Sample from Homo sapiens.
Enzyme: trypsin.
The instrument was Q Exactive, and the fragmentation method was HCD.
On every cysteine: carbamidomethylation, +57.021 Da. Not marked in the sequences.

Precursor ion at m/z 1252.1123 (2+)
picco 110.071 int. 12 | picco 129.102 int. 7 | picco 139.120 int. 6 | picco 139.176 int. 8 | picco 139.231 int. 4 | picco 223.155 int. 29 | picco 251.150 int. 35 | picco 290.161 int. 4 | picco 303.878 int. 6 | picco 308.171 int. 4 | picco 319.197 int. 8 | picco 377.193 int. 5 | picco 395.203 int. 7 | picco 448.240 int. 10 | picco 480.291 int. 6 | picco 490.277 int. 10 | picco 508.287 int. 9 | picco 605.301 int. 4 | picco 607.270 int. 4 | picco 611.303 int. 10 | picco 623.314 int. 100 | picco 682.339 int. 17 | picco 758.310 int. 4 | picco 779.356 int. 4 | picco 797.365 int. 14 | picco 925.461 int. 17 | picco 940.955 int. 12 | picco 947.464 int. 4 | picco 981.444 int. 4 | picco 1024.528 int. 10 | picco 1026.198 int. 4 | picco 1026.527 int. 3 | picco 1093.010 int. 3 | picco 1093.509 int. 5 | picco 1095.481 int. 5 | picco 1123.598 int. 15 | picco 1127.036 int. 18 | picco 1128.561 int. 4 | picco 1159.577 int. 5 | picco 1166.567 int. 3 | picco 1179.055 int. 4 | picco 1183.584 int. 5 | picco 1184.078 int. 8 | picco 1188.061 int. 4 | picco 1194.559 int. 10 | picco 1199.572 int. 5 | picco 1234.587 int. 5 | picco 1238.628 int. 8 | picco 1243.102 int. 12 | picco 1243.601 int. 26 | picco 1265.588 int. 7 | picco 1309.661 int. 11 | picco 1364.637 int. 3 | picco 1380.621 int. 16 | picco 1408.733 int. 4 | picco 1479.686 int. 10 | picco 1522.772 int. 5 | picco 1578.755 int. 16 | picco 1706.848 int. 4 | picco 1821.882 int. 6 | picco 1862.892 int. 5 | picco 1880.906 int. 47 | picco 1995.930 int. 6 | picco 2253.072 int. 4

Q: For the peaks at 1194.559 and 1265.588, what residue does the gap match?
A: Gap of 71.029 observed, consistent with residue mass 71.037 for alanine (A).

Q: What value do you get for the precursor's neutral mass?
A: 2502.210 Da, found by subtracting 1.00728 from the m/z and multiplying the difference by 2.

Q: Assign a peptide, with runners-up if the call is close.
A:
1. HIGSIDPTCNVADVVKDAYETAK - 0.99

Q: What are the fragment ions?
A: 110.071 Imm-H, 129.102 y1-H2O, 223.155 a2, 251.150 b2, 290.161 b3-H2O, 308.171 b3, 319.197 y3, 377.193 b4-H2O, 395.203 b4, 448.240 y4, 480.291 a5, 490.277 b5-H2O, 508.287 b5, 605.301 b6-H2O, 611.303 y5, 623.314 b6, 682.339 y6, 779.356 y7-H2O, 797.365 y7, 925.461 y8, 940.955 y17²⁺, 981.444 b9, 1024.528 y9, 1093.010 b20²⁺, 1093.509 b20²⁺ isotope, 1095.481 b10, 1123.598 y10, 1127.036 y21²⁺, 1166.567 a11, 1179.055 b22²⁺, 1183.584 y22²⁺, 1184.078 y22²⁺ isotope, 1194.559 b11, 1238.628 y11, 1243.102 precursor-H2O²⁺, 1243.601 precursor-NH3²⁺, 1265.588 b12, 1309.661 y12, 1380.621 b13, 1408.733 y13, 1479.686 b14, 1522.772 y14, 1578.755 b15, 1706.848 b16, 1821.882 b17, 1862.892 y17-H2O, 1880.906 y17, 1995.930 y18, 2253.072 y21

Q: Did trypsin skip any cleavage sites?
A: Count: 1. Location: after K16.

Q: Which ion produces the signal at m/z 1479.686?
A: The ion observed at m/z 1479.686 is b14. It represents the first 14 residues (HIGSIDPTCNVADV), charge 1+.

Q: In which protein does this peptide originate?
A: [Pyruvate dehydrogenase (acetyl-transferring)] kinase isozyme 3, mitochondrial (PDK3, Q15120), residues 183 to 205.

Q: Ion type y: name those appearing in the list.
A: y3, y4, y5, y6, y7, y8, y9, y10, y11, y12, y13, y14, y17, y18, y21 and y22.